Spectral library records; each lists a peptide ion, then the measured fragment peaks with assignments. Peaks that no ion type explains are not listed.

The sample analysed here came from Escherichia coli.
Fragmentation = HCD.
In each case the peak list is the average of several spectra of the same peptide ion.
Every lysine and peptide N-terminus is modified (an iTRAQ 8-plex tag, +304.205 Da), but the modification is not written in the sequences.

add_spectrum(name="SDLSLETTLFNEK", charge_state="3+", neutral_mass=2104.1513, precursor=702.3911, moz=[451.316, 707.387, 694.407, 689.378, 102.056, 820.472, 507.268, 305.210, 841.464, 620.354, 580.358, 1133.583, 562.347], ab=[1.00, 0.70, 0.50, 0.50, 0.50, 0.47, 0.47, 0.43, 0.41, 0.30, 0.27, 0.23, 0.21], ion=["y1+", "b4+", "y3+", "b4-H2O+", "immonium E", "b5+", "b2+", "whole tag", "y4+", "b3+", "y2+", "b8-H2O+", "y2-H2O+"])
Estimated probability: 99%